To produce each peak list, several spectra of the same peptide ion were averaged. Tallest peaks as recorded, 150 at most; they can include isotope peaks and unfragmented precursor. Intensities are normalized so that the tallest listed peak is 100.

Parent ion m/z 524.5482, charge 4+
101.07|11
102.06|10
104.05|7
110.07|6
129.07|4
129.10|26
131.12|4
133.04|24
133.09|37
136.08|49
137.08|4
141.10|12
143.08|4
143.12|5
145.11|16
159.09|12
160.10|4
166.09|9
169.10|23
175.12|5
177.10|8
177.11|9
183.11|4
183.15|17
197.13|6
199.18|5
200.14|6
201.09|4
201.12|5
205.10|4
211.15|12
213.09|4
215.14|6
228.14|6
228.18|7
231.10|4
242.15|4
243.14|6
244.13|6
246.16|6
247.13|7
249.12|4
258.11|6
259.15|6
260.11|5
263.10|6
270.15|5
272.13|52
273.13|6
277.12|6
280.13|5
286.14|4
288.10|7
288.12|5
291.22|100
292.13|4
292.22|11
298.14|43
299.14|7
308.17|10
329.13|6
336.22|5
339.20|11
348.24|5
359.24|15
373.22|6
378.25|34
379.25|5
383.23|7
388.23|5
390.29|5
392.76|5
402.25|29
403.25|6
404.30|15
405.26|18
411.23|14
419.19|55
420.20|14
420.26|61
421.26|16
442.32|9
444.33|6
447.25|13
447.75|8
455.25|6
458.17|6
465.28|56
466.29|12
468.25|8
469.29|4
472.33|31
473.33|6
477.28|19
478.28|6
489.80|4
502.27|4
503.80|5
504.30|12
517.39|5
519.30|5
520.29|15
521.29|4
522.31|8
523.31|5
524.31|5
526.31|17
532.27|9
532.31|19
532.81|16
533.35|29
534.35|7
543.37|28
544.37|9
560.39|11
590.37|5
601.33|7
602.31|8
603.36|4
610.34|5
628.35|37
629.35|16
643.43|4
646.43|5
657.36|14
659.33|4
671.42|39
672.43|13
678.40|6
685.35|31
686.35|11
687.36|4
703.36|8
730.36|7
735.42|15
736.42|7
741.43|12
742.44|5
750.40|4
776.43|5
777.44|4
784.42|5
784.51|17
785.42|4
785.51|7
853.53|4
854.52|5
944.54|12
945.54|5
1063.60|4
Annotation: imm. Q at 101.07; imm. E at 102.06; imm. C(cam) at 133.04; imm. Y at 136.08; imm. Y iso1 at 137.08; whole tag at 145.11; b1 at 246.16; internal PAE-H2O at 280.13; y1 at 291.22; y1 iso1 at 292.22; internal PAE at 298.14; internal PAE iso1 at 299.14; internal C[Carbamidomethyl]PA at 329.13; b2 at 359.24; y2 at 378.25; y2 iso1 at 379.25; internal PAEI at 411.23; a3 at 444.33; internal C[Carbamidomethyl]PAE at 458.17; y3 at 465.28; y3 iso1 at 466.29; b3 at 472.33; b3 iso1 at 473.33; internal PAEIL at 524.31; b4 at 543.37; b4 iso1 at 544.37; y4-H2O at 610.34; y4 at 628.35; y4 iso1 at 629.35; a5 at 643.43; b5 at 671.42; b5 iso1 at 672.43; y5 at 741.43; y5 iso1 at 742.44; b6 at 784.51; b6 iso1 at 785.51; y6 at 854.52; b7 at 944.54; b7 iso1 at 945.54
Proposed peptide: [iTRAQ4plex]-TILAQLC[Carbamidomethyl]PAEILYSSK[iTRAQ4plex]
Confidence: almost certain
Molecular formula: C89[13C]6H159N21[15N]2O27S
Calculated mass: 2094.1638 Da
Explained intensity: 39%
Cleavages seen: 13 of 15
Residues the ladder does not order: P8-E10

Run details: The specimen is from Plasmodium falciparum. The fragmentation method was HCD.